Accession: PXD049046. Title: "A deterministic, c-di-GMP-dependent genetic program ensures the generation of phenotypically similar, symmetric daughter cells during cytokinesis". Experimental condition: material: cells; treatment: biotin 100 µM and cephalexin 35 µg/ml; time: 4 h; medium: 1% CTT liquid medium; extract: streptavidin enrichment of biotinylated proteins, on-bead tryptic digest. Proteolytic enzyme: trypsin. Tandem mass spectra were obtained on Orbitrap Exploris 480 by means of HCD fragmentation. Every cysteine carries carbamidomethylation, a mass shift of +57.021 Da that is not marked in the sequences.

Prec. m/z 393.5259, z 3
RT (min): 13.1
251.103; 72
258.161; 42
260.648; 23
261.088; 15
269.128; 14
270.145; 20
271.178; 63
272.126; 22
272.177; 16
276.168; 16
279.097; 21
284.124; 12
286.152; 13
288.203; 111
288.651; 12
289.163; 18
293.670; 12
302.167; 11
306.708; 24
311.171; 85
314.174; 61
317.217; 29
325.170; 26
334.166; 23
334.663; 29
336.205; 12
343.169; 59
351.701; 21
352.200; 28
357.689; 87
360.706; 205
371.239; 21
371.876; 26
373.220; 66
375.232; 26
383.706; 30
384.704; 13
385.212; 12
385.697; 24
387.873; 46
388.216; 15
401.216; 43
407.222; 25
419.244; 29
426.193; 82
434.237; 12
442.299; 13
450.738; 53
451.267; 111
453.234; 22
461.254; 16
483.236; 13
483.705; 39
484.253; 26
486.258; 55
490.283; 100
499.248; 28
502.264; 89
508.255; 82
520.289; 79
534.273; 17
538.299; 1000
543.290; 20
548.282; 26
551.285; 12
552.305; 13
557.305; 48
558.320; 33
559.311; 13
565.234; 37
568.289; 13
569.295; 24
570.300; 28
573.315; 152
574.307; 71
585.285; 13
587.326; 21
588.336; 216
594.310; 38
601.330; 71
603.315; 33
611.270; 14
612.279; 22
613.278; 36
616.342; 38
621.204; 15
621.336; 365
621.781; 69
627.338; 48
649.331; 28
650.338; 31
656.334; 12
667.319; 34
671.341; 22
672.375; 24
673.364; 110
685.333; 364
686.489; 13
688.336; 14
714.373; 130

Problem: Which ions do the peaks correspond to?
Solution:
288.203: y2 +IR
419.244: y3 +M
490.283: y4 +A
627.338: y5 +H
314.174: y5++
714.373: y6 +S
357.689: y6++
407.222: y7++ +V
450.738: y8++ +S
508.255: y9++ +D
279.097: b2 +YD
271.178: y2-NH3
499.248: y9-H2O++
261.088: b2-H2O
251.103: a2

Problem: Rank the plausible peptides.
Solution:
#1 YDSVSHAMIR [0.99]

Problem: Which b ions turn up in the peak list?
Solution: b2.